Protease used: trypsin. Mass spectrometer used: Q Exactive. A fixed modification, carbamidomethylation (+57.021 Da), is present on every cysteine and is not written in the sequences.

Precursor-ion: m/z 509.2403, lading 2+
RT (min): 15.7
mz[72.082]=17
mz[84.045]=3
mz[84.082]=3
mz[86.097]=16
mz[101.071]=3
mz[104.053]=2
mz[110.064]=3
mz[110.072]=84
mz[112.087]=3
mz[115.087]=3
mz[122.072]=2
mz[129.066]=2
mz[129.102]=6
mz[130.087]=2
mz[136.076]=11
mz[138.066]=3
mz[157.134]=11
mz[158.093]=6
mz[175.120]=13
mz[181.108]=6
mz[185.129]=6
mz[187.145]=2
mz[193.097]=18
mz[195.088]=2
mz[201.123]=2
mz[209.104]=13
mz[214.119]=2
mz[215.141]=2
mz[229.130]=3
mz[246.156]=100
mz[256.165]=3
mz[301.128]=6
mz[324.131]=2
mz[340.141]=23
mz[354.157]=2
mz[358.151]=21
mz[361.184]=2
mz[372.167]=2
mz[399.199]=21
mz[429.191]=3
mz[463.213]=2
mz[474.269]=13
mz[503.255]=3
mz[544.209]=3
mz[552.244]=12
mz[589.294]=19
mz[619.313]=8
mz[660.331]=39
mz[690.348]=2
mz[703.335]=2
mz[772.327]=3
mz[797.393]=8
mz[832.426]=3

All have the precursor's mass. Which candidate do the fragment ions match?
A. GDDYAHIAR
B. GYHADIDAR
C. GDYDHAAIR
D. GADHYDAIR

Answer B: GYHADIDAR. A count of matched b and y ions gives 3 for A, 12 for B, 1 for C and 4 for D.

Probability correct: 99%
Annotation: imm. L/I = 86.097, imm. H = 110.072, imm. R-NH3 = 112.087, imm. Y = 136.076, y1-NH3 = 158.093, y1 = 175.120, HA-CO internal = 181.108, a2 = 193.097, HA internal = 209.104, y2-NH3 = 229.130, y2 = 246.156, YH internal = 301.128, HAD internal = 324.131, b3-H2O = 340.141, b3 = 358.151, y3 = 361.184, YHA internal = 372.167, y7^2+ = 399.199, b4 = 429.191, y4 = 474.269, b5 = 544.209, y5 = 589.294, y6 = 660.331, b7 = 772.327, y7 = 797.393